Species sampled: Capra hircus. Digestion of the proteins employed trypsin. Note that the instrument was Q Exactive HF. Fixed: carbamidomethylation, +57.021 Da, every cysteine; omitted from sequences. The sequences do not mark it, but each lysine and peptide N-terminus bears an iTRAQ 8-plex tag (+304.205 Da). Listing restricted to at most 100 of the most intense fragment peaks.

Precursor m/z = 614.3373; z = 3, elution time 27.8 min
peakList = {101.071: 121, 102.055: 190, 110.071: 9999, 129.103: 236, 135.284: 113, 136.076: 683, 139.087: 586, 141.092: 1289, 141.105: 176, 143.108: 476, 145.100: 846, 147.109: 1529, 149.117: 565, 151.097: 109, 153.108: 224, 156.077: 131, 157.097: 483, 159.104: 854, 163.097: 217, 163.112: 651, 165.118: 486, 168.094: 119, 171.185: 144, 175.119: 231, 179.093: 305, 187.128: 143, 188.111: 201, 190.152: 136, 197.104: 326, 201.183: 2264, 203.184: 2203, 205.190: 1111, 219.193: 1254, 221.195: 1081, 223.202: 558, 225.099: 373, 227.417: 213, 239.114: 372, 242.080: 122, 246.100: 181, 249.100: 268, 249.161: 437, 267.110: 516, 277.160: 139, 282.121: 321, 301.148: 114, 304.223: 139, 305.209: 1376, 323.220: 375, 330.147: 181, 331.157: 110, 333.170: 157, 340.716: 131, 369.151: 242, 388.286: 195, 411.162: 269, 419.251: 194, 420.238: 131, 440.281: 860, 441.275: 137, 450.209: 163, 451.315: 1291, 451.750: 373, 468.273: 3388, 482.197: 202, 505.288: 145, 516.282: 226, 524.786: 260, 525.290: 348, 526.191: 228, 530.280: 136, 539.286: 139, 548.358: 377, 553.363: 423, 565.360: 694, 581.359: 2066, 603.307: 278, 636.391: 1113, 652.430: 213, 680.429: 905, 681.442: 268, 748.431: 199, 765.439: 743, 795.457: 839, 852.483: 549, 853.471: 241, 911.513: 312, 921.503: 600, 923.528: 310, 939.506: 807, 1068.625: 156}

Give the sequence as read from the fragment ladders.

The precursor m/z of 614.3373 at charge 3+ translates to a neutral mass of 1839.990 Da.

Take water plus a proton (19.018) as the start and read the y series from the C-terminus:
y1 451.315: +432.297 = K(+304.21)
y2 565.360: +114.045 = N
y3 636.391: +71.031 = A
y4 765.439: +129.048 = E
Last y ion to whole peptide (MH+): 1075.56 = residues left unassigned

b series, N-terminal residue first, counted from a proton (1.007):
b1 468.273: +467.266 = Y with the terminal +304.21
b2 581.359: +113.086 = L/I
b3 680.429: +99.070 = V
b4 795.457: +115.028 = a mass that would fit D
b5 852.483: +57.026 = G
b6 939.506: +87.023 = S

Given the precursor mass, the b ion at 939.506 and the y ion at 765.439 break bonds that are 137.06 apart: H

That gives YLV<gap 115.028>GSHEANK; these steps do not settle the rest. Mass does not tell L from I, so L stands for either.

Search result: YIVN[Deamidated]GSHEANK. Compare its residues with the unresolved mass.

115.028 = N[Deamidated] (calculated 115.027)
The peptide's calculated mass is 1839.994 Da.

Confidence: 99%
Explained peaks: 110.07 [imm. H] | 468.27 [b1] | 581.36 [b2] | 451.32 [y1] | 636.39 [y3] | 680.43 [b3] | 440.28 [a1] | 795.46 [b4] | 939.51 [b6] | 765.44 [y4] | 565.36 [y2] | 136.08 [imm. Y] | 921.50 [b6-18] | 852.48 [b5] | 267.11 [int(HE)] | 553.36 [a2] | 451.75 [y5(2+)] | 225.10 [int(SH)] | 239.11 [int(HE-28)] | 197.10 [int(SH-28)] | 282.12 [int(GSH)] | 911.51 [a6] | 603.31 [b8(2+)] | 411.16 [int(GSHE)] | 249.10 [int(HE-18)] | 652.43 [a3] | 102.06 [imm. E] | 530.28 [b7-17(2+)]